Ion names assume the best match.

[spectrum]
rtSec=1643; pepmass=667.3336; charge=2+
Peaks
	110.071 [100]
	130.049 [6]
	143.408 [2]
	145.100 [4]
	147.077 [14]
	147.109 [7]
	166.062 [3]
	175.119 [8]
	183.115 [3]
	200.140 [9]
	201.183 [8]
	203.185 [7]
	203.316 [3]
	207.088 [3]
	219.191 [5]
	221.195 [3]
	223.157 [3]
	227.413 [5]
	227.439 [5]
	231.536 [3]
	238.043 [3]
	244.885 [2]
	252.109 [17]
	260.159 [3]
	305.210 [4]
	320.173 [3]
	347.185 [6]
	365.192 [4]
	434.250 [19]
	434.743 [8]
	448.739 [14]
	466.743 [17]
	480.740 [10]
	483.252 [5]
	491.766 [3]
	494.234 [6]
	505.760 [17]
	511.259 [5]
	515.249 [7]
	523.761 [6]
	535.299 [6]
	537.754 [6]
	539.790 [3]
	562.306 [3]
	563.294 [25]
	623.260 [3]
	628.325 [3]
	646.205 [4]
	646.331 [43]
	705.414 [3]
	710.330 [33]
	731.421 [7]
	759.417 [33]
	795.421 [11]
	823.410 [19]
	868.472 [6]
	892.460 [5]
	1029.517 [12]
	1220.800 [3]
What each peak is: 110.071 = immonium H; 130.049 = y1-NH3; 147.077 = y1; 252.109 = HN internal; 260.159 = y2; 305.210 = cleaved tag; 365.192 = IHN internal; 434.250 = b1; 480.740 = b5++; 494.234 = y4-NH3; 511.259 = y4; 535.299 = a2; 537.754 = b6++; 563.294 = b2; 646.331 = b3-CH4SO; 710.330 = b3; 759.417 = b4-CH4SO; 795.421 = a4; 823.410 = b4
Proposed peptides:
#1 [+304.2054]-EEM[+15.9949]IHNLQ (almost certain)
Formula: C49[13C]7H92N15[15N]O19S
Explained intensity: 61%
Cleavages seen: 7 of 7
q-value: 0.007
Organism: Capra hircus
Order taken from the database: none

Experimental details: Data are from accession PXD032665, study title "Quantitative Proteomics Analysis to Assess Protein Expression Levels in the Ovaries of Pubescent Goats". Species: Capra hircus. Experimental condition: strain: Anhui white goat; material: ovary; itraq mix: prepubertal and pubertal ovaries. Digestion of the proteins employed trypsin. The spectra were recorded on Q Exactive HF.